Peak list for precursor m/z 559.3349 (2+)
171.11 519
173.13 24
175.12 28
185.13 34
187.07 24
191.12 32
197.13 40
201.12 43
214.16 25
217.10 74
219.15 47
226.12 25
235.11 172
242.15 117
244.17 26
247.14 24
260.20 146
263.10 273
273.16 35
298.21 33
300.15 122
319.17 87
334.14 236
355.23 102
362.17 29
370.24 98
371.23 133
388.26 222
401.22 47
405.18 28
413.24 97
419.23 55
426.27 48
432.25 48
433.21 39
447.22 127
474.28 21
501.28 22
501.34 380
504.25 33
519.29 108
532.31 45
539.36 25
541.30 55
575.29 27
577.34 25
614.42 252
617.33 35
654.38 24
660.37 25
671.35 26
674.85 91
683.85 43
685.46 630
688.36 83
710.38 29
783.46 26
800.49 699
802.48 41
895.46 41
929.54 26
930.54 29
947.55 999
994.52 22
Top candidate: AVFDALLQLK
Chance of being right: 99%
Mods: none | Formula: C53H88N12O14 | Intensity explained: 81% | Cleavages seen: 7 of 9 | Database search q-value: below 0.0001 | Protein match: Small ribosomal subunit protein uS5 (rpsE, O67563) | Organism: Aquifex aeolicus | Precursor neutral mass: 1116.655 Da
Annotated peaks: 171.11: b2; 185.13: AL internal; 187.07: DA internal; 214.16: LQ-CO internal; 219.15: VF-CO internal; 235.11: FD-CO internal; 242.15: LQ internal; 247.14: VF internal; 260.20: y2; 263.10: FD internal; 298.21: ALL internal; 300.15: DAL internal; 334.14: FDA internal; 355.23: LLQ internal; 362.17: VFD internal; 370.24: y3-H2O; 371.23: y3-NH3; 388.26: y3; 413.24: DALL internal; 426.27: ALLQ internal; 433.21: b4; 447.22: FDAL internal; 474.28: y8++; 501.34: y4; 504.25: b5; 614.42: y5; 617.33: b6; 685.46: y6; 783.46: y7-NH3; 800.49: y7; 929.54: y8-H2O; 930.54: y8-NH3; 947.55: y8

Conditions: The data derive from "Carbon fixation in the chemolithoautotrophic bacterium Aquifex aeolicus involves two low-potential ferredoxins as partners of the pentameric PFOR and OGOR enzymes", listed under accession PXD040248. In terms of species, the sample is from Aquifex aeolicus. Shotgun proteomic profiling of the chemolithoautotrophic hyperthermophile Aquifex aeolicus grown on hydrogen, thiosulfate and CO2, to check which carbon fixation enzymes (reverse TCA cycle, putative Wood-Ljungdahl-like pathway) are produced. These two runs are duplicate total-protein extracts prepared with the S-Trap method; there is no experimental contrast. enzyme=trypsin. Setup: Q Exactive, HCD.